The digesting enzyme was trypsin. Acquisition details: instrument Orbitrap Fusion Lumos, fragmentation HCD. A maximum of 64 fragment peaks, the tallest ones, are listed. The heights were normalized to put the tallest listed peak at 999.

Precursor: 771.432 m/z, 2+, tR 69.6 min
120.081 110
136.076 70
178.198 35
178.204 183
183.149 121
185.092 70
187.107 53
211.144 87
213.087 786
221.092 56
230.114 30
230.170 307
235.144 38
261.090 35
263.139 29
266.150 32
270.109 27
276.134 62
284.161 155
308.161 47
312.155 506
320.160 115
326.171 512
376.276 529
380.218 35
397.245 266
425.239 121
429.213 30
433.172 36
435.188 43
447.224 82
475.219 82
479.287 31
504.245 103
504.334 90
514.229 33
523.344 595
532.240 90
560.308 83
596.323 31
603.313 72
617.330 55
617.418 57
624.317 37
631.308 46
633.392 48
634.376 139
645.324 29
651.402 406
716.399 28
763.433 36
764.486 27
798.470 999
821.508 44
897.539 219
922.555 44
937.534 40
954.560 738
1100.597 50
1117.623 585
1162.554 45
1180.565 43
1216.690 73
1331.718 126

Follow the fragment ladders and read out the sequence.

The uncharged mass of the precursor at m/z 771.432 (2+) is 1540.849 Da.

Here is the y series, read from the C-terminus and starting from water plus a proton (19.018):
y1 376.276: +357.258 = K(+229.16)
y2 523.344: +147.068 = F
y3 651.402: +128.058 = Q
y4 798.470: +147.068 = F
y5 897.539: +99.069 = V
y6 954.560: +57.021 = G
y7 1117.623: +163.063 = Y
y8 1216.690: +99.067 = V
y9 1331.718: +115.028 = D
Whole peptide (MH+) minus the last y ion: 210.14 = tentatively L/I + P, order unknown

b ions: N-terminus first, starting mass one proton (1.007):
b2 211.144: +210.137 = tentatively L/I + P, order unknown
b3 326.171: +115.027 = D
b4 425.239: +99.068 = V
b6 645.324: +220.085 = tentatively G + Y, order unknown

Combined: [gap 210.137]DVYGVFQFK[+229.1629]. These steps give only the mass of each gap.

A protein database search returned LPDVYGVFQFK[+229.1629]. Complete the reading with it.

210.137 Da is LP, whose residues add up to 210.137.
Total: 1540.849 Da calculated, 1540.849 Da from the precursor.

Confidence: very high, 99%
Peak labels: {"120.08": "Imm-F", "136.08": "Imm-Y", "183.15": "a2", "185.09": "internal PD-CO", "211.14": "b2", "213.09": "internal PD", "221.09": "internal YG", "230.17": "tag ion", "235.14": "internal VY-CO", "263.14": "internal VY", "276.13": "internal FQ", "308.16": "b3-H2O", "312.16": "internal PDV", "320.16": "internal VYG", "326.17": "b3", "376.28": "y1", "397.25": "a4", "425.24": "b4", "435.19": "internal DVYG", "475.22": "internal PDVY", "523.34": "y2", "532.24": "internal PDVYG", "617.33": "a6", "631.31": "internal PDVYGV", "633.39": "y3-H2O", "634.38": "y3-NH3", "645.32": "b6", "651.40": "y3", "798.47": "y4", "897.54": "y5", "937.53": "y6-NH3", "954.56": "y6", "1100.60": "y7-NH3", "1117.62": "y7", "1216.69": "y8", "1331.72": "y9"}